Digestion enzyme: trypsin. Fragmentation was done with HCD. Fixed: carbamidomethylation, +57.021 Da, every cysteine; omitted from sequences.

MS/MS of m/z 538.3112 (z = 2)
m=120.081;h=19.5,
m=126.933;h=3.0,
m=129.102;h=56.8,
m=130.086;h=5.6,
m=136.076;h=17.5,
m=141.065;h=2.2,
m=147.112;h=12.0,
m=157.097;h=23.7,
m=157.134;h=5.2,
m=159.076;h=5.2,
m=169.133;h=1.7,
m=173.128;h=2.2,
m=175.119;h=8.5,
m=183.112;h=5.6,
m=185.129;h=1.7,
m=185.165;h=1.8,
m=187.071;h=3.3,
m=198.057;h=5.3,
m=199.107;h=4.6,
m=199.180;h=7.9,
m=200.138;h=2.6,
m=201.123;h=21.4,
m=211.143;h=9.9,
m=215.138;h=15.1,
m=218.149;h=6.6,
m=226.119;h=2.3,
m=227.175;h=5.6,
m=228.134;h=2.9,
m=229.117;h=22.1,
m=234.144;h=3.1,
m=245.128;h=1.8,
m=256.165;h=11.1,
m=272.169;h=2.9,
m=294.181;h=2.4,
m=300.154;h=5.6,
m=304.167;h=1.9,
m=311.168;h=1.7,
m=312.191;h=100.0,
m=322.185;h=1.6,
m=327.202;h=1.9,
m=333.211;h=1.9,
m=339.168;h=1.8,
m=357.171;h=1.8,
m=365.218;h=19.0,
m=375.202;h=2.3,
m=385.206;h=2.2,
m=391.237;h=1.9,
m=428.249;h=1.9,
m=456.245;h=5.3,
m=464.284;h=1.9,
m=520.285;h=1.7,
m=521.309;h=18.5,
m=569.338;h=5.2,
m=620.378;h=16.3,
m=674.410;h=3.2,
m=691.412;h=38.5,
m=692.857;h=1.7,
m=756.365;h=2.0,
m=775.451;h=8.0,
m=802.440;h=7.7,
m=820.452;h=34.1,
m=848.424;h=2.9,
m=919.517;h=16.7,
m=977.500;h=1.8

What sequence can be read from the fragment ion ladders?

From precursor m/z 538.3112 and charge 2+, the neutral mass comes to 1074.608 Da.

For the y series, read from the C-terminus and start from water plus a proton (19.018):
y1 147.112: +128.094 = K
y2 218.149: +71.037 = A
y3 365.218: +147.069 = F
y4 464.284: +99.066 = V
y5 521.309: +57.025 = G
y6 620.378: +99.069 = V
y7 691.412: +71.034 = A
y8 820.452: +129.040 = E
y9 919.517: +99.065 = V
From the last y ion to the whole peptide (MH+): 156.10 = possibly R, or G + V (order not shown)

b ions, from the N-terminus, starting at a proton (1.007):
b(n) 157.097: +156.090 = possibly R, or G + V (order not shown)
b(n) 256.165: +99.068 = V
b(n) 385.206: +129.041 = E
b(n) 456.245: +71.039 = A

Sequence with mass gaps: <gap 156.090>VEAVGVFAK.

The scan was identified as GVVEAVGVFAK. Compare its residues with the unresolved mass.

The gap of 156.090 is GV, calculated 156.090.
Peptide mass: 1074.607 Da (calculated).

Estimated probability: 99%
Peak labels: [(129.102, "a2"), (691.412, "y7"), (820.452, "y8"), (157.097, "b2"), (229.117, "int(VE)"), (201.123, "y2-NH3"), (120.081, "F immonium"), (365.218, "y3"), (521.309, "y5"), (919.517, "y9"), (620.378, "y6"), (147.112, "y1"), (256.165, "b3"), (802.440, "y8-H2O"), (218.149, "y2"), (300.154, "int(VEA)"), (130.086, "y1-NH3"), (456.245, "b5"), (228.134, "int(AVG)"), (200.138, "y2-H2O"), (375.202, "int(GVFA)"), (385.206, "b4"), (428.249, "a5"), (464.284, "y4"), (304.167, "int(GVF)"), (327.202, "int(AVGV)")]